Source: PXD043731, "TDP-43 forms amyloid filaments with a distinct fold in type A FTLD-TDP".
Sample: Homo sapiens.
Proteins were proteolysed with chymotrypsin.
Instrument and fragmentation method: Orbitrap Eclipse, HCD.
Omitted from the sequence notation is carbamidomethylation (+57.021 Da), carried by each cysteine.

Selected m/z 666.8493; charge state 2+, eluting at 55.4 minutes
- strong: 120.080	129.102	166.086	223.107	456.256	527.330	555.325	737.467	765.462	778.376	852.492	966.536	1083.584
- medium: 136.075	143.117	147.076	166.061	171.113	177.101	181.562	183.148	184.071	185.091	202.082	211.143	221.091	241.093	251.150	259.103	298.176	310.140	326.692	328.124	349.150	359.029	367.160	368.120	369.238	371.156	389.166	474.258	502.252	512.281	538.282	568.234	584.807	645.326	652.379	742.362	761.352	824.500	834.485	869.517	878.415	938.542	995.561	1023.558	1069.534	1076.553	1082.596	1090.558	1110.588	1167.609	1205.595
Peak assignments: [(555.33, "b5"), (765.46, "b7"), (737.47, "a7"), (166.09, "y1"), (527.33, "a5"), (223.11, "y2"), (852.49, "b8"), (966.54, "b9"), (120.08, "Imm-F"), (456.26, "b4"), (778.38, "y8"), (1023.56, "b10"), (1110.59, "b11"), (512.28, "b10++"), (1082.60, "a11"), (326.69, "b6++"), (349.15, "y4-H2O"), (1167.61, "b12"), (183.15, "internal-PI-CO"), (259.10, "internal-SNG"), (834.49, "b8-H2O"), (995.56, "a10"), (202.08, "internal-SN"), (938.54, "a9"), (761.35, "y8-NH3"), (568.23, "y6"), (310.14, "y3"), (652.38, "b6"), (824.50, "a8"), (298.18, "internal-PIS"), (211.14, "internal-PI"), (367.16, "y4"), (184.07, "internal-SN-H2O"), (171.11, "b2"), (143.12, "a2"), (241.09, "internal-SNG-H2O")]
Leading candidate: LGREVPISNGSGF - very strong
Modified residues: none
Chemical formula: C58H93N17O19
Mass error: +0.5 ppm
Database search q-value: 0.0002
From protein: Serine protease HTRA2, mitochondrial (HTRA2, O43464)
Residues: 173-185
Stretches of unproven order: L1-G2, R3-E4